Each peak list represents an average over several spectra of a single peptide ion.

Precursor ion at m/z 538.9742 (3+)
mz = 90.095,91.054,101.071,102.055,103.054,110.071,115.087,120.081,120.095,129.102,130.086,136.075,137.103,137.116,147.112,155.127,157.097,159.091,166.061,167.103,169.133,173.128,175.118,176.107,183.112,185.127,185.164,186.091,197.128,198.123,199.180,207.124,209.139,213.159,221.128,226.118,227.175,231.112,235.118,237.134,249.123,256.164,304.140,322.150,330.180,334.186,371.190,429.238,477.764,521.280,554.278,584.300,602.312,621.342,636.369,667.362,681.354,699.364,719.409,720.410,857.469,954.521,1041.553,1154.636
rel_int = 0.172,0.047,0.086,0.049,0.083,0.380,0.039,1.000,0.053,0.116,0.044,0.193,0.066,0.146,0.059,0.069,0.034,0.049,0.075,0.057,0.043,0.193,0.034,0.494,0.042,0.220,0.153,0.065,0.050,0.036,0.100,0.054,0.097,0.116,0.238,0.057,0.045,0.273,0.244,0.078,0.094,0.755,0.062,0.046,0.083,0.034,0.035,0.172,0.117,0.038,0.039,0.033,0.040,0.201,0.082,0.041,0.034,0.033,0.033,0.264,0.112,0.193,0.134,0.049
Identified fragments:
185.127 → y1 +R[+10.0083]
256.164 → y2 +A
371.190 → y3 +D
621.342 → y5 +NK[+8.0142]
720.410 → y6 +V
857.469 → y7 +H
429.238 → y7++
954.521 → y8 +P
477.764 → y8++
1041.553 → y9 +S
521.280 → y9++
1154.636 → y10 +I
249.123 → b2 +FT
231.112 → b2-H2O
330.180 → b3-H2O
221.128 → a2
185.164 → int(VL-CO)
199.180 → int(LI-CO)
207.124 → int(PH-CO)
209.139 → int(HV-CO)
213.159 → int(VL)
227.175 → int(LI)
235.118 → int(PH)
237.134 → int(HV)
304.140 → int(SPH-H2O)
322.150 → int(SPH)
334.186 → int(PHV)
699.364 → int(PHVNK[+8.0142]D)
110.071 → immonium H
120.081 → immonium F
Best candidate: FTVLISPHVNK[+8.0142]DAR[+10.0083], 0.99
Elemental formula: C60[13C]12H117N15[15N]6O20
Calculated mass: 1613.9008 Da
Cleavages seen: 10 of 13
Stretches of unproven order: F1-T2, V3-L4, N10-K11

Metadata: This one is from Escherichia coli. Fragmentation by HCD.